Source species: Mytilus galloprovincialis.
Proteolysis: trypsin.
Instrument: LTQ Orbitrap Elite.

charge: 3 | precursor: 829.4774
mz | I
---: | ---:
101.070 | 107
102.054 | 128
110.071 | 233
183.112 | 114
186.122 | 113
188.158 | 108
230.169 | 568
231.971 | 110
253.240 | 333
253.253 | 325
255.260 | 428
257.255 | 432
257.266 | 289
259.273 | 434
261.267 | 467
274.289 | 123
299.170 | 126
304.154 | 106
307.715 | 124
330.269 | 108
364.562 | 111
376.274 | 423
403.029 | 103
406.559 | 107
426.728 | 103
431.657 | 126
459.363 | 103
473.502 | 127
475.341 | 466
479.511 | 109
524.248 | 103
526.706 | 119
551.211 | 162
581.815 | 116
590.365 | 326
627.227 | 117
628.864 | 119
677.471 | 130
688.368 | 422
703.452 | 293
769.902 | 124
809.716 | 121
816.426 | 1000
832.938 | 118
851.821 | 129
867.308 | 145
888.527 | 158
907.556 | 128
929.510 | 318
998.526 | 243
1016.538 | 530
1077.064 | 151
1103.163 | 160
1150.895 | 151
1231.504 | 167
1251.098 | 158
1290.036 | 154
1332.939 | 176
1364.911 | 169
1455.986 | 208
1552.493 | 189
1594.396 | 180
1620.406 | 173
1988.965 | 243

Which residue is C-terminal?
Lysine, i.e. K.

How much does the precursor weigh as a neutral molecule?
The m/z less the proton mass (1.00728), all multiplied by 3, is 2485.410 Da.

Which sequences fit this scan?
{"[TMT6plex]-VTEEQISLIENLNALDVK[TMT6plex]": "confident"}

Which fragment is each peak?
| m/z | ion |
|---|---|
| 376.27 | y1 |
| 475.34 | y2 |
| 590.37 | y3 |
| 703.45 | y4 |
| 888.53 | y6 |
| 688.37 | b4 |
| 816.43 | b5 |
| 929.51 | b6 |
| 1016.54 | b7 |
| 998.53 | b7-H2O |
| 299.17 | LNA internal |
| 101.07 | immonium Q |
| 102.05 | immonium E |
| 230.17 | whole tag |

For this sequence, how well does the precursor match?
Theoretical m/z 829.4754; mass error +2.4 ppm.

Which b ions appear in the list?
b4, b5, b6 and b7.